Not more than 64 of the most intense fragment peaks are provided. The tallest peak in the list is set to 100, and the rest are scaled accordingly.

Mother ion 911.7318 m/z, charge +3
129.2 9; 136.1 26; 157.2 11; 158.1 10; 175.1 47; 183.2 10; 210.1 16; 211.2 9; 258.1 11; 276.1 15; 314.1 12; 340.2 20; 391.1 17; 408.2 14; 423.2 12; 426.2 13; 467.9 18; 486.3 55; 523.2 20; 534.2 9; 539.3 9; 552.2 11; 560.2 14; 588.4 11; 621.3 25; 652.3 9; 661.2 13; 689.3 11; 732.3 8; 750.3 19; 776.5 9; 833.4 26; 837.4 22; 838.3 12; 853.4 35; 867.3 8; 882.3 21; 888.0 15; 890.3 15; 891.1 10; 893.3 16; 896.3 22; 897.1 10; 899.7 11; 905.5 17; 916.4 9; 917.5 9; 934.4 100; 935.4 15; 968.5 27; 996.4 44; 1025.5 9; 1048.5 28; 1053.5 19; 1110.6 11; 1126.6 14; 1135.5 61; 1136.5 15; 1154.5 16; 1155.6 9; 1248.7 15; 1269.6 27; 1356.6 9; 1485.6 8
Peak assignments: 129.2 a(1), 136.1 imm. Y, 157.2 y(1)-H2O, 175.1 y(1), 391.1 y(3), 408.2 b(4)-NH3, 467.9 y(8)^2+, 588.4 b(5), 621.3 y(5), 689.3 b(6) or y(12)^2+, 732.3 y(6)-H2O, 750.3 y(6), 833.4 b(8), 837.4 y(7), 838.3 y(7) iso1, 916.4 y(8)-H2O, 934.4 y(8), 935.4 y(8) iso1, 968.5 a(9), 996.4 b(9), 1025.5 a(10), 1048.5 y(9), 1053.5 b(10), 1126.6 a(11), 1135.5 y(10), 1136.5 y(10) iso1, 1154.5 b(11), 1155.6 b(11) iso1, 1248.7 y(11), 1269.6 b(12), 1356.6 b(13), 1485.6 b(14)
First choice: RGPNYTSGYGTN[Deamidated]SELSNPSETESER
Confidence: 0.90
PTMs: deamidation on N12
Elemental formula: C111H169N33O48
Precursor error: -2.3 ppm
From protein: RNA-binding protein FXR1 (FXR1, P51114)
Location: 391-415
Taxon: Homo sapiens
Measured neutral mass: 2732.174 Da

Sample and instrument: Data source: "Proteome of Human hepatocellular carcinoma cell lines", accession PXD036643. Sample organism: Homo sapiens. Recorded for this sample: run type: fraction series; strain: HCCLM3; material: cultured cells; health: hepatocellular carcinoma; medium: DMEM with 10% fetal bovine serum; extract: whole-cell lysate tryptic peptides, high-pH reversed-phase fractionated; fraction: 1. Digestion enzyme: trypsin. Fragment spectra were generated by HCD and measured on Q Exactive HF. The fragment scans are low resolution (about ±0.5 m/z).